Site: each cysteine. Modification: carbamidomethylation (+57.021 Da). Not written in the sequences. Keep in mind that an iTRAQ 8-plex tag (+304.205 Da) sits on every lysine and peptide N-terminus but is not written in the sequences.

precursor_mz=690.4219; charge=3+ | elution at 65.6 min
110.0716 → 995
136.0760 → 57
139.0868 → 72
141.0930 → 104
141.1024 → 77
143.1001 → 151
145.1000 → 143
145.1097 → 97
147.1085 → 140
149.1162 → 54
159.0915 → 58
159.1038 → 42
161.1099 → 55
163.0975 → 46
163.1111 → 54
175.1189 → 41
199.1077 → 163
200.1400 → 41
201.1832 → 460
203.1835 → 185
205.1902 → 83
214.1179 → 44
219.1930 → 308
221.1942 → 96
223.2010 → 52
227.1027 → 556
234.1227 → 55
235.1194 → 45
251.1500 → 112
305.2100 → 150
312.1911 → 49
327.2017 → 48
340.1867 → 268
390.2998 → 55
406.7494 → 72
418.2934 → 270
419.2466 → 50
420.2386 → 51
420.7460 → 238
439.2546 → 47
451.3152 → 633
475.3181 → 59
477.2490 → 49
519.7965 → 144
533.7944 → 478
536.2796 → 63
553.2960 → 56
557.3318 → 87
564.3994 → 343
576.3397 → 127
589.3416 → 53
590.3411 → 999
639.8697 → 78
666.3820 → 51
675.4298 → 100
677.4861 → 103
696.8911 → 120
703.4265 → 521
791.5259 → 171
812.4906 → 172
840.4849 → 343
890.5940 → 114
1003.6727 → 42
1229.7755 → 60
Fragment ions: 451.32 y_1 +K | 564.40 y_2 +L | 677.49 y_3 +L | 791.53 y_4 +N | 890.59 y_5 +V | 1003.67 y_6 +I | 1229.78 y_8 +PQ[Deamidated] | 418.29 b_1 +I | 475.32 b_2 +G | 590.34 b_3 +D | 703.43 b_4 +L | 840.48 b_5 +H | 420.75 b_5++ | 533.79 b_7++ +PQ[Deamidated] | 639.87 b_9++ +IV | 696.89 b_10++ +N | 390.30 a_1 | 675.43 a_4 | 812.49 a_5 | 199.11 internal PQ[Deamidated]-CO | 214.12 internal VN | 227.10 internal PQ[Deamidated] | 235.12 internal HP | 251.15 internal LH | 327.20 internal IVN | 340.19 internal PQ[Deamidated]I | 439.25 internal PQ[Deamidated]IV | 553.30 internal PQ[Deamidated]IVN | 666.38 internal PQ[Deamidated]IVNL | 110.07 immonium H | 305.21 whole tag
Potential peptides: {"IGDLHPQ[Deamidated]IVNLLK": 0.98}
Calculated monoisotopic mass: 2068.2506 Da; Precursor mass error: -3.2 ppm; Cleavages seen: 11 of 12; From protein: Collagen alpha-3(VI) chain (COL6A3, P12111); Protein positions: 1002-1014; Measured neutral mass: 2068.244 Da

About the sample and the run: The origin of the sample is Homo sapiens. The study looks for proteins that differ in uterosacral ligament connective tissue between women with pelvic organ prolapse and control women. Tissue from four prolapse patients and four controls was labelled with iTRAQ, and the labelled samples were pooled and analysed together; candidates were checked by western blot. Experimental condition: material: uterosacral ligament connective tissue. Digestion of the proteins employed trypsin. The mass spectrometer was Q Exactive.